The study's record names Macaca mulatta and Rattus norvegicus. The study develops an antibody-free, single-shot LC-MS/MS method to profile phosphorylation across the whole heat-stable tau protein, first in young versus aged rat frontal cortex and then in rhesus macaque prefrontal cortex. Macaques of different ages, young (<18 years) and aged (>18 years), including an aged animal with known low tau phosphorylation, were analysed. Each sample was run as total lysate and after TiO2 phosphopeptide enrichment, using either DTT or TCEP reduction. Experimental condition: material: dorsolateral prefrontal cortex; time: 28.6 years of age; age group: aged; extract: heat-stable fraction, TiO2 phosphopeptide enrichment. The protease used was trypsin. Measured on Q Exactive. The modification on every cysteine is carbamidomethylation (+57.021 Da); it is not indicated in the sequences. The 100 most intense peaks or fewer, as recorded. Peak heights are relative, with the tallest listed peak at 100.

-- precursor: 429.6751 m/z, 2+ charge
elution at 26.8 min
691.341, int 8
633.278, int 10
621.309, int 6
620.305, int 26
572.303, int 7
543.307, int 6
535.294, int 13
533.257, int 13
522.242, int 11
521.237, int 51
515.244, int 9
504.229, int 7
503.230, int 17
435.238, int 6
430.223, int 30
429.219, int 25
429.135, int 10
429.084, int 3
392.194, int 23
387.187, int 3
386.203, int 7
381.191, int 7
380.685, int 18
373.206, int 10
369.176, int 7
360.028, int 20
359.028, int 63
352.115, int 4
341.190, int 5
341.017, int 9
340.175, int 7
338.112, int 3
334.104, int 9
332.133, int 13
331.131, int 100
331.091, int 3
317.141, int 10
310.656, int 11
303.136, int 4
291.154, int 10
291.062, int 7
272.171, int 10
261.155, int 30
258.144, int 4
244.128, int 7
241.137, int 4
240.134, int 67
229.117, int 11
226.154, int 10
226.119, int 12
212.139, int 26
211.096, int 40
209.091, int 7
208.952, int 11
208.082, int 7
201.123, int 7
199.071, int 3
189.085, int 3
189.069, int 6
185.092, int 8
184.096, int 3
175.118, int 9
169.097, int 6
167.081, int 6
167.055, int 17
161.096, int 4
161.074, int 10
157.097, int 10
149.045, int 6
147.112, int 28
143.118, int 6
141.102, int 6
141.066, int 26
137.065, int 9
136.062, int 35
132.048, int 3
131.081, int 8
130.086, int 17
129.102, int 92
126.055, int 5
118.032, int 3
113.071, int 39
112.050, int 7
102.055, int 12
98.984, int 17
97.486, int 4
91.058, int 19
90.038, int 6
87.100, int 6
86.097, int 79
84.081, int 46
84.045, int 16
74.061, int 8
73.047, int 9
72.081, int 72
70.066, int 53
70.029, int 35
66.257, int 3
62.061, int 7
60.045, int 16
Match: S(+79.97)AVEMNK, probability 0.99
Elemental formula: C31H56N9O15PS
Backbone bonds with an ion: 6 of 6
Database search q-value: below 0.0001
Measured neutral mass: 857.336 Da
Residues whose order the peaks leave open: none
Peak assignments: imm(V) at 72.081, imm(E-H2O) at 84.045, imm(K-NH3) at 84.081, imm(E) at 102.055, y1-H2O at 129.102, y1-NH3 at 130.086, b2-H3PO4 at 141.066, y1 at 147.112, b3-H3PO4 at 240.134, b3-H3PO4 13C at 241.137, y2-NH3 at 244.128, y2 at 261.155, y5 2+ at 310.656, b3 at 338.112, b4-H3PO4 at 369.176, parent-H3PO4 2+ at 380.685, y3 at 392.194, y4-H2O at 503.230, y4-H2O 13C at 504.229, y4 at 521.237, y4 13C at 522.242, y5 at 620.305, y5 13C at 621.309, y6 at 691.341